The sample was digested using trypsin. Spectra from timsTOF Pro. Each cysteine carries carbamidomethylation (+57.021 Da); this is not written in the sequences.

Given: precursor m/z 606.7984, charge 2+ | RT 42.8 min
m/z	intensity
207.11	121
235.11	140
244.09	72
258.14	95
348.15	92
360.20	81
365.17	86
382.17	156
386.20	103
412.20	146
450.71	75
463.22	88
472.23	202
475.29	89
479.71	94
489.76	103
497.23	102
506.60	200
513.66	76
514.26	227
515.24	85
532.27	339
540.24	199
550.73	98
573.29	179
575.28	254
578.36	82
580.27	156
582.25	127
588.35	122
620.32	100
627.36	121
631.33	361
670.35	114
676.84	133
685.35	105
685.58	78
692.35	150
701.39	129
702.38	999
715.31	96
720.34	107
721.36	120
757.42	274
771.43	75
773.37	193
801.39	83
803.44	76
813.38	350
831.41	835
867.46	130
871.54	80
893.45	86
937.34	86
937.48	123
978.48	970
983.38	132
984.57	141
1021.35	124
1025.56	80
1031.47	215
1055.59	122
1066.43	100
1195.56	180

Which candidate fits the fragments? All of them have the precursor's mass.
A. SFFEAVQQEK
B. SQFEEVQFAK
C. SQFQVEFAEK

Best fit: A

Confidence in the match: very high
Annotation: 207.11 is a2, 235.11 is b2, 258.14 is y2-H2O, 348.15 is int(FEA), 382.17 is b3, 386.20 is y3-H2O, 489.76 is y8++, 514.26 is y4-H2O, 515.24 is y4-NH3, 532.27 is y4, 582.25 is b5, 631.33 is y5, 685.35 is y6-NH3, 702.38 is y6, 831.41 is y7, 978.48 is y8